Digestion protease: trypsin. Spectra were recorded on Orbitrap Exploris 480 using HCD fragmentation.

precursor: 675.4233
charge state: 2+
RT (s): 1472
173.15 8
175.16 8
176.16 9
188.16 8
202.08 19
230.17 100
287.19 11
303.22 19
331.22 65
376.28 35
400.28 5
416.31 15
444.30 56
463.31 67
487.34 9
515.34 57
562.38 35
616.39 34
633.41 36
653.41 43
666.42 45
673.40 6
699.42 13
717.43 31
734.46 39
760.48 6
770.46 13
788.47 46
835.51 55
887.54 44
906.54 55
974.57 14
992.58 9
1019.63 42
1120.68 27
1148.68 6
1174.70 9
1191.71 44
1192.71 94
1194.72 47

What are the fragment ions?
* 376.28 = y1 +K(+229.16)
* 463.31 = y2 +S
* 562.38 = y3 +V
* 633.41 = y4 +A
* 734.46 = y5 +T
* 835.51 = y6 +T
* 906.54 = y7 +A
* 1019.63 = y8 +L
* 331.22 = b1 +(+229.16)-T
* 444.30 = b2 +L
* 515.34 = b3 +A
* 616.39 = b4 +T
* 717.43 = b5 +T
* 788.47 = b6 +A
* 887.54 = b7 +V
* 974.57 = b8 +S
* 699.42 = b5-H2O
* 770.46 = b6-H2O
* 303.22 = a1
* 416.31 = a2
* 487.34 = a3
* 760.48 = a6
* 666.42 = precursor-H2O^2+
* 230.17 = intact tag

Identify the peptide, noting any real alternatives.
(+229.16)-TLATTAVSK(+229.16)
Conf.: confident

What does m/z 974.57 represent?
m/z 974.57 is assigned as b8, that is, the first 8 residues (TLATTAVS), charge 1+.

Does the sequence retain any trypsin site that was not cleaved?
There are none.

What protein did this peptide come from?
Cation:dicarboxylase symporter family transporter (EU348_04805, A0A411DJG8, Chryseobacterium indologenes), residues 396 to 404.

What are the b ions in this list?
b1, b2, b3, b4, b5, b6, b7 and b8.